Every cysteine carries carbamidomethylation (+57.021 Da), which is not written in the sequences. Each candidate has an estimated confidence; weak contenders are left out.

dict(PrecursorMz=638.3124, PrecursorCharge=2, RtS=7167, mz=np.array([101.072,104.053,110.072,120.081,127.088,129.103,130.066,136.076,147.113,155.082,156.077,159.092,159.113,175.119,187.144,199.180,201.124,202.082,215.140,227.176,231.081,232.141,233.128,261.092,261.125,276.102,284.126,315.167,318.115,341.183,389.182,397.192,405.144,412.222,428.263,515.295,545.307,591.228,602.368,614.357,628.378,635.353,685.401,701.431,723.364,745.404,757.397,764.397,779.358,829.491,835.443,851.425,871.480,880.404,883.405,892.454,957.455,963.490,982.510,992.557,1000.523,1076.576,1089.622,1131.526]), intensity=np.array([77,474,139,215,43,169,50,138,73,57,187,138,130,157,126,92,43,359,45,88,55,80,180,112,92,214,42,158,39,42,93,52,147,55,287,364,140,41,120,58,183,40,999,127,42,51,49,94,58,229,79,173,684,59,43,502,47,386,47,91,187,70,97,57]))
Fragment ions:
y1 +R	175.12
y2 +G	232.14
y4 +PV	428.26
y5 +S	515.30
y6 +L	628.38
y7 +G	685.40
y8 +W	871.48
y9 +E	1000.52
b3 +SGM	276.10
b4 +E	405.14
b5 +W	591.23
y9-H2O	982.51
int LS	201.12
int ME	261.09
int GME	318.12
int SPVG	341.18
imm M	104.05
imm W	159.09
Candidate sequences:
1. SGMEWGLSPVGR	99%
Modifications: none; Precursor error: +2.0 ppm; Explained intensity: 44%; Backbone bonds with an ion: 8 of 11; Taxon: Gallus gallus; Measured neutral mass: 1274.610 Da; Order taken from the database: S1-M3, P9-V10

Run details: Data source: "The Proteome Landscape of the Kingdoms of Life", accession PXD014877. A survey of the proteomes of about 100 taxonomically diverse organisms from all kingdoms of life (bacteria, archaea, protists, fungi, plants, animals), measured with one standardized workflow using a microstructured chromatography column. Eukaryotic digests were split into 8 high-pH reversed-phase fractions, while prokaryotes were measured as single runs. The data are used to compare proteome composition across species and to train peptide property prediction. Experimental condition: organism: Gallus gallus; fraction: high-pH fraction 7. Peptides were generated by digestion with trypsin. Spectra were recorded on Q Exactive using HCD fragmentation.